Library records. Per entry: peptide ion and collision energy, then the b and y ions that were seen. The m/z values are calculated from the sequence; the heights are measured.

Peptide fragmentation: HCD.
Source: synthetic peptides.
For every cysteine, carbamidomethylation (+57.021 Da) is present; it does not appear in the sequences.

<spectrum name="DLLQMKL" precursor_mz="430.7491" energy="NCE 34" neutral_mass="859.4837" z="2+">
<peak_mz>132.102 229.118 260.197 316.694 342.202 373.236 391.237 470.261 519.296 632.380 745.464</peak_mz>
<abundance>260 966 999 61 146 24 740 37 431 791 14</abundance>
<assignment>"y1" "b2" "y2" "y5++" "b3" "y6++" "y3" "b4" "y4" "y5" "y6"</assignment>
</spectrum>

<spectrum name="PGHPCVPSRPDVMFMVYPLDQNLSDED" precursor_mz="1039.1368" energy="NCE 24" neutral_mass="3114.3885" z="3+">
<peak_mz>263.087 292.140 378.114 465.146 578.230 650.317 715.837 789.371 854.891 904.426 985.957 1034.484 1091.026 1145.496 1148.539 1234.559 1269.590 1308.559 1326.132</peak_mz>
<abundance>102 81 63 72 98 58 90 174 304 999 939 78 94 553 94 83 60 269 93</abundance>
<assignment>"y2" "b3" "y3" "y4" "y5" "b12++" "b13++" "b14++" "b15++" "b16++" "b17++" "b18++" "b19++" "y10" "b20++" "y21++" "b22++" "y11" "b23++"</assignment>
</spectrum>

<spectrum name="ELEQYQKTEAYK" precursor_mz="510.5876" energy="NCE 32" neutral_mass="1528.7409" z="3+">
<peak_mz>147.113 243.134 310.176 370.203 381.213 434.232 510.256 515.764 579.793 611.304 644.314 700.856 739.398 867.457 1030.520</peak_mz>
<abundance>568 144 381 266 484 114 313 999 397 815 840 138 685 277 314</abundance>
<assignment>"y1" "b2" "y2" "y6++" "y3" "y7++" "y4" "y8++" "y9++" "y5" "y10++" "y11++" "y6" "y7" "y8"</assignment>
</spectrum>

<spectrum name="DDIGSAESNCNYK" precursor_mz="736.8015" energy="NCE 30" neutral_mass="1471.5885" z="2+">
<peak_mz>147.113 231.061 310.176 344.145 401.167 424.219 488.199 493.206 536.722 559.236 565.233 584.250 621.775 688.278 698.293 785.325 914.367 985.404 1072.436 1129.458</peak_mz>
<abundance>102 380 99 168 158 119 86 25 15 48 19 164 82 30 184 581 554 444 391 999</abundance>
<assignment>"y1" "b2" "y2" "b3" "b4" "y3" "b5" "y8++" "y9++" "b6" "y10++" "y4" "y11++" "b7" "y5" "y6" "y7" "y8" "y9" "y10"</assignment>
</spectrum>

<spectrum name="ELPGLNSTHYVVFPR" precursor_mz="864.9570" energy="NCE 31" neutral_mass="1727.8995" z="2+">
<peak_mz>175.119 243.134 272.172 419.240 518.309 610.315 617.377 743.894 780.440 917.499 1018.547 1105.579 1219.622 1486.780</peak_mz>
<abundance>61 47 144 149 93 43 98 999 155 180 67 163 197 108</abundance>
<assignment>"y1" "b2" "y2" "y3" "y4" "y10++" "y5" "y13++" "y6" "y7" "y8" "y9" "y10" "y13"</assignment>
</spectrum>

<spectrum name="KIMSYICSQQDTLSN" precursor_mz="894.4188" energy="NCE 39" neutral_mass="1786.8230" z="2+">
<peak_mz>133.061 220.093 242.186 333.177 373.227 448.722 460.259 620.297 623.322 736.406 896.437 983.469 1111.527 1239.586</peak_mz>
<abundance>840 999 140 70 254 31 134 31 432 508 193 78 106 43</abundance>
<assignment>"y1" "y2" "b2" "y3" "b3" "b7++" "b4" "b10++" "b5" "b6" "b7" "b8" "b9" "b10"</assignment>
</spectrum>

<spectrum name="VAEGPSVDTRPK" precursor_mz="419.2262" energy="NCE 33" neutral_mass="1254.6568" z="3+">
<peak_mz>147.113 171.113 244.166 251.161 300.155 308.674 357.177 358.208 400.267 401.725 450.251 478.762 501.314 541.262 543.283 578.801 616.341 715.410 802.442 899.495 956.516</peak_mz>
<abundance>79 426 173 107 43 27 41 45 74 54 565 526 831 28 110 88 999 382 594 118 200</abundance>
<assignment>"y1" "b2" "y2" "y4++" "b3" "y5++" "b4" "y6++" "y3" "y7++" "y8++" "y9++" "y4" "b6" "y10++" "y11++" "y5" "y6" "y7" "y8" "y9"</assignment>
</spectrum>

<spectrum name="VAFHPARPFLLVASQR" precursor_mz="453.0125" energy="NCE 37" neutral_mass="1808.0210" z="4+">
<peak_mz>171.113 175.119 303.178 390.210 396.240 438.746 455.240 461.247 497.956 512.280 552.293 560.315 568.822 570.658 593.856 625.364 629.375 673.399 677.901 746.431 779.431 786.483 819.965 933.552 1023.552 1030.604 1136.636</peak_mz>
<abundance>64 184 59 260 32 9 73 507 36 138 7 206 135 6 21 43 32 49 999 69 8 11 9 18 43 138 42</abundance>
<assignment>"b2" "y1" "y2" "y3" "y10+++" "b8++" "b4" "y4" "y13+++" "b9++" "b5" "y5" "b10++" "y15+++" "y10++" "b11++" "y11++" "y6" "y12++" "y13++" "b7" "y7" "y14++" "y8" "b9" "y9" "b10"</assignment>
</spectrum>

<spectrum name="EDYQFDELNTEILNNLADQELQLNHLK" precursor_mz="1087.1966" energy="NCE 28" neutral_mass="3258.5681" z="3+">
<peak_mz>147.113 245.077 260.197 408.140 511.299 536.199 683.267 752.441 825.434 865.525 881.976 938.518 994.568 1053.563 1110.585 1122.627 1167.127 1231.648 1237.654 1289.161 1308.691 1362.696</peak_mz>
<abundance>125 538 213 205 214 408 175 175 232 266 376 283 214 387 748 386 511 340 433 999 497 829</abundance>
<assignment>"y1" "b2" "y2" "b3" "y4" "b4" "b5" "y6" "y14++" "y7" "y15++" "y16++" "y8" "y18++" "y19++" "y9" "y20++" "y21++" "y10" "y22++" "y11" "y23++"</assignment>
</spectrum>

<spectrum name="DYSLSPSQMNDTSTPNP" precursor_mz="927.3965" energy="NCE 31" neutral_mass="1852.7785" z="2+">
<peak_mz>116.071 230.114 279.098 327.166 366.130 479.214 566.246 1288.547 1339.547</peak_mz>
<abundance>308 127 812 662 999 865 371 87 178</abundance>
<assignment>"y1" "y2" "b2" "y3" "b3" "b4" "b5" "y12" "b12"</assignment>
</spectrum>

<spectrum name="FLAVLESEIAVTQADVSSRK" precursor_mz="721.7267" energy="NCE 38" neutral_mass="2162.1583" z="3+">
<peak_mz>147.113 261.160 303.214 332.197 390.246 431.265 477.278 496.262 576.346 581.315 637.857 691.373 702.378 745.894 762.410 890.469 991.517 1090.585 1161.622 1274.706 1403.749 1490.781 1619.823</peak_mz>
<abundance>59 999 12 490 39 40 172 71 384 38 14 176 16 19 271 230 672 326 524 162 32 75 17</abundance>
<assignment>"y1" "b2" "y2" "b3" "y3" "b4" "y4" "y9++" "y5" "y11++" "y12++" "y6" "y13++" "y14++" "y7" "y8" "y9" "y10" "y11" "y12" "y13" "y14" "y15"</assignment>
</spectrum>